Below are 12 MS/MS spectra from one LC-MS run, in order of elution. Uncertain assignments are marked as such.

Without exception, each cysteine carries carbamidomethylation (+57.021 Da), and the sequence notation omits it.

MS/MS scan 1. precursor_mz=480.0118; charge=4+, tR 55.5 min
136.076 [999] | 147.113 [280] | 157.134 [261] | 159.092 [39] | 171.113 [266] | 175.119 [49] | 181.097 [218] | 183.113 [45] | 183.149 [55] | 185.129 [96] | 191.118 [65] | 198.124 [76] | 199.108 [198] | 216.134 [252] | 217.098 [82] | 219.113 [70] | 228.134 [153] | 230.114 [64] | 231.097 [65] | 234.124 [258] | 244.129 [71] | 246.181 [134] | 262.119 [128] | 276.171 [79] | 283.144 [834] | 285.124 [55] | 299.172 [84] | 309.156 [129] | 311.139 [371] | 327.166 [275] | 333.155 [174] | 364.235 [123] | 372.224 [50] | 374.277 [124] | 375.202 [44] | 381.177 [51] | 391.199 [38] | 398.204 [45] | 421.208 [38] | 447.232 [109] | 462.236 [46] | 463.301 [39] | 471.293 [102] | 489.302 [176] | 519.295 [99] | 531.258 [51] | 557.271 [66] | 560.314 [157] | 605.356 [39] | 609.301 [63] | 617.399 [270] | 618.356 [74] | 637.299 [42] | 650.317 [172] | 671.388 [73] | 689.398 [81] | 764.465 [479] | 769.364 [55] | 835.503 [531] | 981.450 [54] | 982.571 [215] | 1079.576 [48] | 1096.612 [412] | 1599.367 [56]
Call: YFPTQALNFAFKDKVK, probability 99%
Modifications: none | Monoisotopic mass: 1916.0196 Da | Share of listed intensity explained: 83% | Bond coverage: 12 of 15 | Residues the ladder does not order: Y1-F2, P3-Q5
Ions assigned: Y immonium (136.076), a2 (283.144), y7 (835.503), y6 (764.465), y9 (1096.612), b2 (311.139), y1 (147.113), internal PTQ (327.166), y5 (617.399), internal PT-CO (171.113), internal AL-CO (157.134), internal NF-CO (234.124), internal KD-CO (216.134), internal PT-H2O (181.097), y8 (982.571), internal PT (199.108), y4 (489.302), internal NFA (333.155), internal LN (228.134), y2 (246.181), internal PTQ-H2O (309.156), internal NF (262.119), y3 (374.277), y4-H2O (471.293), internal FKDK (519.295), internal AL (185.129), internal ALN (299.172), internal FK (276.171), internal KD (244.129), internal FA (219.113), internal FA-CO (191.118), internal TQ (230.114), a5 (609.301), internal KDK (372.224), internal AFKD (462.236), internal PTQA (398.204), internal LNF (375.202), b5 (637.299), y10(2+) (605.356), internal FKD (391.199)

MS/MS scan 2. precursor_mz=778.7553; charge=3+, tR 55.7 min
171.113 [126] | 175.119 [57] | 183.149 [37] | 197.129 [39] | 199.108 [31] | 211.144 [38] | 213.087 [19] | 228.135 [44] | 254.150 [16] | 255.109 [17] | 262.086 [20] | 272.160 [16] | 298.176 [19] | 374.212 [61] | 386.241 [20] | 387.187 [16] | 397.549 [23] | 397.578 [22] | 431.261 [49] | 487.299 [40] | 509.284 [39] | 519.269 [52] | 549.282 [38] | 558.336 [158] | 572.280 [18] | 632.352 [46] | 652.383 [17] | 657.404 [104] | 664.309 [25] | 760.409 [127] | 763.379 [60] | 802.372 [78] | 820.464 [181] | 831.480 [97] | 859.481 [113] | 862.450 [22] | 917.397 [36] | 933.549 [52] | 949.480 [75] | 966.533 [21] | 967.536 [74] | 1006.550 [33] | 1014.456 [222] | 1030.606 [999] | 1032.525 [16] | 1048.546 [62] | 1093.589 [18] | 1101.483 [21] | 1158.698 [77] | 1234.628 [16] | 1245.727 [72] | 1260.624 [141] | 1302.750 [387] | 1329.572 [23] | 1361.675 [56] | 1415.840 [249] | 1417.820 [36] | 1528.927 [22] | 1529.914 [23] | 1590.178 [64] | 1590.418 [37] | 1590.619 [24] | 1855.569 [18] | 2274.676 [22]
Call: AVTDM[Oxidation]NGTIIGSKPLYVALAQR, probability 99%
Modifications: oxidation on M5 | Monoisotopic mass: 2333.2413 Da | Share of listed intensity explained: 57% | Bond coverage: 16 of 21 | Species: Schistosoma mansoni | Residues the ladder does not order: A1-V2, M5-T8, A20-Q21
Ions assigned: y9 (1030.606), y12 (1302.750), y13 (1415.840), y7 (820.464), y5 (558.336), b2 (171.113), y6 (657.404), y10 (1158.698), y11 (1245.727), y3 (374.212), y1 (175.119), y8 (933.549), y4 (487.299), internal PL (211.144), internal PL-CO (183.149), y14 (1528.927), internal M[Oxidation]N (262.086), internal IGSK (386.241), b4 (387.187), b3 (272.160), b3-H2O (254.150)
Another precursor seems to contribute: VPTPDVSVVDLTCR/2 at m/z 779.40, with b2 (197.129), b3 (298.176), y4 (549.282), y5 (664.309), y6 (763.379), y7 (862.450), y8 (949.480), y9 (1048.546), y11 (1260.624), y12 (1361.675)

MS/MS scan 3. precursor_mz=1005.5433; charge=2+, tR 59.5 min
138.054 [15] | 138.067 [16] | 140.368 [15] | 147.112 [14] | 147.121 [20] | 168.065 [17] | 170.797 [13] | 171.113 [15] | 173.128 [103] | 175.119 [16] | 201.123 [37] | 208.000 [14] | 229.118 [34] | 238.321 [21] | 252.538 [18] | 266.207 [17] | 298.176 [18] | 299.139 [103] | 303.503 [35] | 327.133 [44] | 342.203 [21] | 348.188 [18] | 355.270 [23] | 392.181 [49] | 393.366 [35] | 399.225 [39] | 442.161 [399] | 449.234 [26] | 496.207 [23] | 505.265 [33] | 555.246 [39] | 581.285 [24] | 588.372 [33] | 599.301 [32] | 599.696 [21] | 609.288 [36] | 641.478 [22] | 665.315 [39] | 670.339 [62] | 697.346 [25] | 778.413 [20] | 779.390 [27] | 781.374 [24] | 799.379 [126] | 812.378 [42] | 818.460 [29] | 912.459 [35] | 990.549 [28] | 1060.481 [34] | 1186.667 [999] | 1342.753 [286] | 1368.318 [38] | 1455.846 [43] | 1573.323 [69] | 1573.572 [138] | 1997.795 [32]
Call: YYDLLGVPVTATEAEIKK, probability 99%
Modifications: none | Monoisotopic mass: 2009.0721 Da | Share of listed intensity explained: 67% | Bond coverage: 9 of 17 | Species: Schistosoma mansoni | Residues the ladder does not order: G6-V7, P8-V9, T10-A11, T12-E13, A14-K17
Ions assigned: y11 (1186.667), b3 (442.161), y13 (1342.753), internal VT-CO (173.128), a2 (299.139), internal YDL (392.181), b2 (327.133), y14 (1455.846), internal DLLG (399.225), b4 (555.246), internal VT (201.123), internal DL (229.118), y5 (588.372), internal YDLL (505.265), internal PVTATE (599.301), y7 (818.460), y9 (990.549), internal DLL (342.203), internal PVT (298.176), internal LG (171.113), y1 (147.112)

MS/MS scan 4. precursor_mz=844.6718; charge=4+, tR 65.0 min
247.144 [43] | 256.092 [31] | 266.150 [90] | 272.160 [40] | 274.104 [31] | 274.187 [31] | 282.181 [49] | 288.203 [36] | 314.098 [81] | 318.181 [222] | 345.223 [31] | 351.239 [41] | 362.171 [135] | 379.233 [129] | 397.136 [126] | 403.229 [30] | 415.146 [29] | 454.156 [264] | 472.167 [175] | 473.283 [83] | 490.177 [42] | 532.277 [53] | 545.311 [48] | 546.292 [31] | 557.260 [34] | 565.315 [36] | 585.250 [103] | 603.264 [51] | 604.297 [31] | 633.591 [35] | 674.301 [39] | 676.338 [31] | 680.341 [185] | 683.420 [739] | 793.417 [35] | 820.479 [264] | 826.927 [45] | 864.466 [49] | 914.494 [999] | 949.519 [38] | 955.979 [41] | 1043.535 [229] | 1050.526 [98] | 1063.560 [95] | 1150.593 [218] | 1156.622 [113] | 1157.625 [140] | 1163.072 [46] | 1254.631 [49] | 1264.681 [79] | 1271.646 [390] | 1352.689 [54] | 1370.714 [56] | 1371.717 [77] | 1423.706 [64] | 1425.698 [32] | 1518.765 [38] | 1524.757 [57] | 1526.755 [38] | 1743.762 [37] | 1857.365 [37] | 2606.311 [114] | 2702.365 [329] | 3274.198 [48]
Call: ESDTGLAPPALWDLAADKTCLSNEHPLQVAR, probability 90%
Modifications: only the fixed ones | Monoisotopic mass: 3374.6565 Da | Share of listed intensity explained: 44% | Bond coverage: 14 of 30 | Species: Schistosoma mansoni | Residues the ladder does not order: E1-G5, A10-D17, C20-L21, P26-L27, V29-R31
Ions assigned: y6 (683.420), y24 (2702.365), y7 (820.479), y10 (1150.593), internal PPALWD (680.341), b5-H2O (472.167), internal LAPP (379.233), b6-H2O (585.250), y9 (1063.560), internal APP (266.150), y4 (473.283), b3-H2O (314.098), y12 (1423.706), y13 (1524.757), b6 (603.264), y22(2+) (1254.631), internal LAP (282.181), y14(2+) (826.927), b5 (490.177), internal TGL (272.160), b7 (674.301), y8 (949.519), internal PPALW (565.315), internal DTG (274.104), y3 (345.223), internal DTG-H2O (256.092), b4-H2O (415.146)

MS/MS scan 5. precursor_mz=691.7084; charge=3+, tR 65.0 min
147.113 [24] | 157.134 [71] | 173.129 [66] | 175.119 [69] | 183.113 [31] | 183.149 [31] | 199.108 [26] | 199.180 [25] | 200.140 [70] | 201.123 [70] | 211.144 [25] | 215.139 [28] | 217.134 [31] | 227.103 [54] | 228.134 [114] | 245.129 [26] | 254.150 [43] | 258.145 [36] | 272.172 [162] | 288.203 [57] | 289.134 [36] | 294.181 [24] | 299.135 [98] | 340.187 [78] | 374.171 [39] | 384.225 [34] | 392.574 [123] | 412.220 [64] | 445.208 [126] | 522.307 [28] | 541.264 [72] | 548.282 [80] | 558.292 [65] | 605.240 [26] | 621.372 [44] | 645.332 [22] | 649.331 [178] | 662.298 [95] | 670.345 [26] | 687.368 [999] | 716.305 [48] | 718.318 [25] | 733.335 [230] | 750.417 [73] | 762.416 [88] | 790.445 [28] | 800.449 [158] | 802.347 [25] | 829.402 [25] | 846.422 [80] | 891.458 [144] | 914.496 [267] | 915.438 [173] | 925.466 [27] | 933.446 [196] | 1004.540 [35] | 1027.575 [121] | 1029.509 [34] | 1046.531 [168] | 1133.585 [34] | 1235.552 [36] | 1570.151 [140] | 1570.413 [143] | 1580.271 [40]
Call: KCPFEAISIINLPSNLEK, probability 99%
Modifications: only the fixed ones | Monoisotopic mass: 2072.0976 Da | Share of listed intensity explained: 66% | Bond coverage: 10 of 17 | Species: Schistosoma mansoni | Residues the ladder does not order: K1-C2, P3-E5, P13-E17
Ions assigned: y6 (687.368), y8 (914.496), b6 (733.335), b8 (933.446), b8-H2O (915.438), b9 (1046.531), y7 (800.449), internal PFEA (445.208), y9 (1027.575), internal IN (228.134), internal PSN (299.135), b5 (662.298), y14-NH3(2+) (762.416), b7 (846.422), internal PSNLE (541.264), internal IN-CO (200.140), internal IS (201.123), internal IS-CO (173.129), internal PFEAI (558.292), internal NLPS (412.220), b6-NH3 (716.305), internal PFE (374.171), b2 (289.134), y2-H2O (258.145), b9-NH3 (1029.509), internal IS-H2O (183.113), internal PF-CO (217.134), internal LP-CO (183.149), internal PF (245.129), y6-NH3 (670.345), internal LP (211.144), y1 (147.113)
Another precursor seems to contribute: ESTPLESTPEIELTFEPR/3 at m/z 692.34, with y1 (175.119), y2 (272.172), y4 (548.282), y5 (649.331), y7 (891.458), y8 (1004.540), y9 (1133.585)

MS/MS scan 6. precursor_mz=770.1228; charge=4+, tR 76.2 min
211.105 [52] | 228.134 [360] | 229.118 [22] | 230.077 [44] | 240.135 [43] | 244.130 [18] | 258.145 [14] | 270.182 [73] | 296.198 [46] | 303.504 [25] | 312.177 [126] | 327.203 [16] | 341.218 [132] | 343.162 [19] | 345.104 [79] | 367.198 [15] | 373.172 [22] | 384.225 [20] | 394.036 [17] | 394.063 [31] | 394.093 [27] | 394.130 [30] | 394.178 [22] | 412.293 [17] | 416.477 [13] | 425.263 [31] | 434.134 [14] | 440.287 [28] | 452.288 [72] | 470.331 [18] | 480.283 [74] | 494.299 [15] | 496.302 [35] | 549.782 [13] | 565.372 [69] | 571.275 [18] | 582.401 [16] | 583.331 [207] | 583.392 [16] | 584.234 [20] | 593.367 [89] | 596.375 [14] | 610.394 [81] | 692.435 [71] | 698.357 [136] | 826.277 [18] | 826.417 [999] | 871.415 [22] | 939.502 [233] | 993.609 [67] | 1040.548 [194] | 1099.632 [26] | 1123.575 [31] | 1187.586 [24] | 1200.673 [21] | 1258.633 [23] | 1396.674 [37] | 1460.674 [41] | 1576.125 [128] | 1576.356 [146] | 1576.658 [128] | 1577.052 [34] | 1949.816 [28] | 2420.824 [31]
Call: LNIVGLVGSIDNDFCGTDM[Oxidation]TIGADSALHR, probability 99%
Modifications: oxidation on M19 | Monoisotopic mass: 3076.4594 Da | Share of listed intensity explained: 74% | Bond coverage: 14 of 28 | Residues the ladder does not order: L1-N2, G5-L6, V7-C15, G16-D18, G22-A23, H28-R29
Ions assigned: y8 (826.417), b2 (228.134), y9 (939.502), y5 (583.331), y10 (1040.548), y6 (698.357), b3 (341.218), y2 (312.177), b6-NH3 (593.367), b6 (610.394), internal DND (345.104), b5-NH3 (480.283), internal IVG (270.182), b7-NH3 (692.435), b2-NH3 (211.105), internal DN (230.077), internal GSI-H2O (240.135), y14 (1460.674), y14-CH4SO (1396.674), y4 (496.302), y3 (425.263), b4 (440.287), y11 (1187.586), internal GSID (373.172), internal ID (229.118), internal NIVG (384.225), internal IDN (343.162), internal VGS (244.130), a4 (412.293), internal NIV (327.203), a6 (582.401), internal GSI (258.145), internal CGTD (434.134)

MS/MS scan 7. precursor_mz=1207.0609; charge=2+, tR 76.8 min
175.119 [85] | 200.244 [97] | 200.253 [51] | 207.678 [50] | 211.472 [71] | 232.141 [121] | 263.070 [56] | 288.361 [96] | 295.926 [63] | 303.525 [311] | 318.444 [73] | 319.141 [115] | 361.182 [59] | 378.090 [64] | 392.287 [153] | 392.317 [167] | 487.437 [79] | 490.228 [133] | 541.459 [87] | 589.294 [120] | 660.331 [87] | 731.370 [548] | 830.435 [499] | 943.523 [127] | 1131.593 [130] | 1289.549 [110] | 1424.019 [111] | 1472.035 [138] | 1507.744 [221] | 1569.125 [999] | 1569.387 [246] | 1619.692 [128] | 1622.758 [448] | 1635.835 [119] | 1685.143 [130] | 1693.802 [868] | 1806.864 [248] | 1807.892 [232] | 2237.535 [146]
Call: SASDM[Oxidation]VLADDNFSTIVAAVEEGR, probability 99%
Modifications: oxidation on M5 | Monoisotopic mass: 2412.1115 Da | Share of listed intensity explained: 49% | Bond coverage: 14 of 22 | Species: Schistosoma mansoni | Residues the ladder does not order: S1-V6, D10-F12, S13-T14
Ions assigned: y16 (1693.802), y7 (731.370), y8 (830.435), y15 (1622.758), y17 (1806.864), y14 (1507.744), y4 (490.228), y11 (1131.593), y9 (943.523), y2 (232.141), y5 (589.294), y6 (660.331), y1 (175.119), y3 (361.182), internal DM[Oxidation] (263.070)

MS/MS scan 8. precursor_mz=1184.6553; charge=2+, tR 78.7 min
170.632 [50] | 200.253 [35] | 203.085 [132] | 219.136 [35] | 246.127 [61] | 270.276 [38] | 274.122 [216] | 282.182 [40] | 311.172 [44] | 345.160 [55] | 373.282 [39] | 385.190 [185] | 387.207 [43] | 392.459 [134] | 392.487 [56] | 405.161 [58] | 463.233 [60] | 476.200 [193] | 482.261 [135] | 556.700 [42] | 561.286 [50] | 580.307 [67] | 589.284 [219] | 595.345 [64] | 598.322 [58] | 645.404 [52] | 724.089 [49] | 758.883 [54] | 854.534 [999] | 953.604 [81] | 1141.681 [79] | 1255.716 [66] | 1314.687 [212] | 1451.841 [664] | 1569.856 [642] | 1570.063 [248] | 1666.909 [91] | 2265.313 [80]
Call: AMICIITNPVNSTVPIAAEILK, probability 90%
Modifications: only the fixed ones | Monoisotopic mass: 2367.2906 Da | Share of listed intensity explained: 60% | Bond coverage: 9 of 21 | Residues the ladder does not order: A1-M2, I3-C4, I6-N8, P9-V10, S12-T13, P15-E19, I20-K22
Ions assigned: y8 (854.534), y14 (1451.841), b5 (589.284), internal IC (274.122), b4 (476.200), internal PIAAE (482.261), b2 (203.085), y9 (953.604), y11 (1141.681), y12 (1255.716), internal PIAAEI (595.345), internal IC-CO (246.127), internal PVNSTV (598.322), internal MIC (405.161), a5 (561.286), internal NPV (311.172), internal ICI (387.207), internal PIA (282.182), y3 (373.282)

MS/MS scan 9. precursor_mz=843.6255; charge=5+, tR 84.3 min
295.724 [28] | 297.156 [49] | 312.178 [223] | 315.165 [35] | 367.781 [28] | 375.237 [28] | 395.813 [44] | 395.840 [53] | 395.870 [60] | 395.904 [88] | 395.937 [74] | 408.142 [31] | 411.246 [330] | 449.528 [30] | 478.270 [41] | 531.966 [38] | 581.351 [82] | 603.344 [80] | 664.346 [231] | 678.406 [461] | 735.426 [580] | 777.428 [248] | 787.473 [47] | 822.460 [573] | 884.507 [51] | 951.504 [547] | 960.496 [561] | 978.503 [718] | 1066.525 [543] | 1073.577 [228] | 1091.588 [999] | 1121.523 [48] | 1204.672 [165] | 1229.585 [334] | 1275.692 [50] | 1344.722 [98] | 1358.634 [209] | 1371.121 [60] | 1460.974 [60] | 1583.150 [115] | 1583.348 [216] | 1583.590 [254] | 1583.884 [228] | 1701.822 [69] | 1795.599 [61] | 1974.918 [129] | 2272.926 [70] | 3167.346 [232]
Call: KYSVWIGGSILASLSTFQQM[Oxidation]WISKQEYDESGPGIVHR, probability 99%
Modifications: oxidation on M20 | Monoisotopic mass: 4213.0943 Da | Share of listed intensity explained: 77% | Bond coverage: 17 of 36 | Residues the ladder does not order: K1-V4, G7-S9, A12-I22, S23-Q25, G33-I34, H36-R37
Ions assigned: b10 (1091.588), b9 (978.503), y7 (735.426), y8 (822.460), b9-H2O (960.496), y9 (951.504), y10 (1066.525), y6 (678.406), y11 (1229.585), y3 (411.246), b6 (777.428), b5 (664.346), b10-H2O (1073.577), y2 (312.178), y12 (1358.634), b11 (1204.672), b13-H2O (1344.722), y5 (581.351), y15 (1701.822), b4 (478.270), internal IGGS (315.165), internal EYD (408.142)

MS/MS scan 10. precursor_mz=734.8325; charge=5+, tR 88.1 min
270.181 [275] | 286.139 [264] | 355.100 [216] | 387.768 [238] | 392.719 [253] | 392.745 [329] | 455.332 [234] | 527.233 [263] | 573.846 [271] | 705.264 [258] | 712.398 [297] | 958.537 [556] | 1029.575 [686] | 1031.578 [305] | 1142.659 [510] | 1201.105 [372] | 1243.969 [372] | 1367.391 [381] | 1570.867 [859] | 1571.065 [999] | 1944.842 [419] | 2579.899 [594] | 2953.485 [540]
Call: VAVLGASGGIGQPLSLLLKQSPLISQLALYDIAHVK, probability 60%
Ions assigned: y9 (1029.575), y8 (958.537), y10 (1142.659), b9 (712.398), b3 (270.181)

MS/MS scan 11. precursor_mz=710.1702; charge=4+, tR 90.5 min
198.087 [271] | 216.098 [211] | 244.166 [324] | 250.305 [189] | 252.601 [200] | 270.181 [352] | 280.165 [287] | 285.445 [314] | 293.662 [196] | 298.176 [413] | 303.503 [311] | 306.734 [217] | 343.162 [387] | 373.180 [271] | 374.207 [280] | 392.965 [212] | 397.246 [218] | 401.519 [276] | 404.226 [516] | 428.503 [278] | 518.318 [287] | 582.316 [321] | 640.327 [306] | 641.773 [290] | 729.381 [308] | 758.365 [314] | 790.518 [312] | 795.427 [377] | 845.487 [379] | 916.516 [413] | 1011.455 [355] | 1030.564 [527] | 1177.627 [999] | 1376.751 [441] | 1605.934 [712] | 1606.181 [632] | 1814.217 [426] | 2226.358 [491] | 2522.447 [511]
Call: VLPSIVNEVLKAVVAKFNASQLITQR, probability 90%
Modifications: none | Monoisotopic mass: 2836.6538 Da | Share of listed intensity explained: 37% | Bond coverage: 7 of 25 | Species: Schistosoma mansoni | Residues the ladder does not order: V1-S4, I5-V14, A15-K16, S20-I23, T24-R26
Ions assigned: y10 (1177.627), y9 (1030.564), y3 (404.226), y12 (1376.751), y8 (916.516), internal LPS (298.176), internal VNE (343.162), y7 (845.487), internal AVV (270.181), internal PSIVNE (640.327), internal LPS-H2O (280.165), b4 (397.246)

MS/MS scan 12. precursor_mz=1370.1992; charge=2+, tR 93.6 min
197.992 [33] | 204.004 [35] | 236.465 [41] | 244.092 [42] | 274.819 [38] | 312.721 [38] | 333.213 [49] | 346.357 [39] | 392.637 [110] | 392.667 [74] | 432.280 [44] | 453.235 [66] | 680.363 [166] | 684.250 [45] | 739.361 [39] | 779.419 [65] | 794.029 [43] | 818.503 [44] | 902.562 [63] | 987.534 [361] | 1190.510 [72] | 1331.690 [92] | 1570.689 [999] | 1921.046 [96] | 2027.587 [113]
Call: [Gln->pyro-Glu]-QLIDQVVQTALSETQDPEEISVSVK, probability 90%
Modifications: cyclisation to pyroglutamate on the N-terminus | Monoisotopic mass: 2738.3862 Da | Share of listed intensity explained: 30% | Bond coverage: 7 of 24 | Species: Schistosoma mansoni | Residues the ladder does not order: Q1-D4, Q5-V6, Q8-E13, T14-D16, P17-S21, S23-K25
Ions assigned: y9 (987.534), b6 (680.363), y12 (1331.690), b4 (453.235), b7 (779.419), y3 (333.213), y4 (432.280)

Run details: Organism of origin: Schistosoma mansoni. Sample details: material: esophageal fragment; time: adult, 45 days after mouse infection. Proteolytic enzyme: trypsin.